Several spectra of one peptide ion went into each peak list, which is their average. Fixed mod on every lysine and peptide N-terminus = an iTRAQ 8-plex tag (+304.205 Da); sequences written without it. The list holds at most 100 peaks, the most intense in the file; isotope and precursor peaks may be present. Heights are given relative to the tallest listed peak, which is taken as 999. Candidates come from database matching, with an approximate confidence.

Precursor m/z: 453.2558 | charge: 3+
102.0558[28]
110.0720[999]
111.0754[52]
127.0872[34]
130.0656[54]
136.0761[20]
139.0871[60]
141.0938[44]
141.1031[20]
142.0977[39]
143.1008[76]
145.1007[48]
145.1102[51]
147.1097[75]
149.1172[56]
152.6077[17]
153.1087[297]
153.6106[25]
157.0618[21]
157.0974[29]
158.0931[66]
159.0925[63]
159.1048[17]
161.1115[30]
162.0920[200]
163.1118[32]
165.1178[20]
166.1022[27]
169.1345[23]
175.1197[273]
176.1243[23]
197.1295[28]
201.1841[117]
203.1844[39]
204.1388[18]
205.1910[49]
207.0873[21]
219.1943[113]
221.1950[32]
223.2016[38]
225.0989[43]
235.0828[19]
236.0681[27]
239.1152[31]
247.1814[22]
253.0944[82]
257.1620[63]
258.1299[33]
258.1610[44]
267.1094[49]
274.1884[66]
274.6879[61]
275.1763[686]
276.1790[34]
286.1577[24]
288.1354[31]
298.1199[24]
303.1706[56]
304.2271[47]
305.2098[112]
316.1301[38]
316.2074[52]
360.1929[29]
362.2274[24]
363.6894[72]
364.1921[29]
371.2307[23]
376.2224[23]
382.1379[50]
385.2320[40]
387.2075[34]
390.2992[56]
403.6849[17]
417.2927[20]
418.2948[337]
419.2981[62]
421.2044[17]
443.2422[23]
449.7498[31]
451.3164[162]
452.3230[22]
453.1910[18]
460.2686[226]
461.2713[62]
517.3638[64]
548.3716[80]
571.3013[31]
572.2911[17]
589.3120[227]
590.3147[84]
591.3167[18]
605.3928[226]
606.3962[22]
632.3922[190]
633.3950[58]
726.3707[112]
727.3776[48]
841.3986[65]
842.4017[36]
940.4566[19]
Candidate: LVDHEWVR, very strong, 99%
Modifications: only the fixed ones
Chemical formula: C55[13C]7H96N17[15N]O16
Monoisotopic mass: 1356.7457 Da
Explained intensity: 54%
Bonds covered: 7 of 7
Protein: Aerobic glycerol-3-phosphate dehydrogenase (glpD, P13035)
Protein positions: 454-461
Organism: Escherichia coli
Residues whose order the peaks leave open: none
Marked peaks:
mz,ion
102.0558,imm. E
110.0720,imm. H
111.0754,imm. H+i
158.0931,y1-NH3
159.0925,imm. W
175.1197,y1
176.1243,y1+i
225.0989,int DH-CO
239.1152,int HE-CO
253.0944,int DH
257.1620,y2-NH3
267.1094,int HE
274.1884,y2
286.1577,y4-H2O(2+)
288.1354,int EW-CO
298.1199,int EW-H2O
305.2098,tag ion
316.1301,int EW
363.6894,y5(2+)
364.1921,y5(2+)+i
376.2224,b4-H2O(2+)
382.1379,int DHE
385.2320,b4(2+)
390.2992,a1
418.2948,b1
419.2981,b1+i
421.2044,y6(2+)
443.2422,y3-NH3
449.7498,b5(2+)
453.1910,int HEW
460.2686,y3
461.2713,y3+i
517.3638,b2
571.3013,y4-H2O
572.2911,y4-NH3
589.3120,y4
590.3147,y4+i
591.3167,y4+2i
632.3922,b3
633.3950,b3+i
726.3707,y5
727.3776,y5+i
841.3986,y6
842.4017,y6+i
940.4566,y7

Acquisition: Species of origin: Escherichia coli. The technique used to fragment the peptides was HCD.